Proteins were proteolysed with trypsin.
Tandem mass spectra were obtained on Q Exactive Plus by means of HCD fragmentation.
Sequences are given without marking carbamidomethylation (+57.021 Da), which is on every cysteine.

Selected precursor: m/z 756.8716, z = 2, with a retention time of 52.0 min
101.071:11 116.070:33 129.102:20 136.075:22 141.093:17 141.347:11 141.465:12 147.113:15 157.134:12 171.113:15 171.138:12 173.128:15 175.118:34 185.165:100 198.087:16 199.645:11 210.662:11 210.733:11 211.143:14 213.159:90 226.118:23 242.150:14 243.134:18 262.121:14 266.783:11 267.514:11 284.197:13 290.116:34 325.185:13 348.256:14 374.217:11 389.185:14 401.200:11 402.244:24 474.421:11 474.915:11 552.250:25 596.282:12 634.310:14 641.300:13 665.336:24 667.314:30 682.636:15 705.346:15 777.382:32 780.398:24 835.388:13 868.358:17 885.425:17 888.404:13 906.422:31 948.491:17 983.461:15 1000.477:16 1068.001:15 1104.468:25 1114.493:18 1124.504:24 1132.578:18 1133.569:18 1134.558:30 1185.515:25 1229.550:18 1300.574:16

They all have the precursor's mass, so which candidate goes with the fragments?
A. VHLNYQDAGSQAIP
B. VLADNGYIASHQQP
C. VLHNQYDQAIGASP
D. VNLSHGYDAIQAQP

VLADNGYIASHQQP, labeled B.

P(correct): 90%
Peak annotations:
mz,ion
101.071,imm Q
116.070,y1
136.075,imm Y
185.165,a2
213.159,b2
226.118,y2-H2O
284.197,b3
596.282,y5
667.314,y6
780.398,y7
983.461,y9-NH3
1000.477,y9
1229.550,y11
1300.574,y12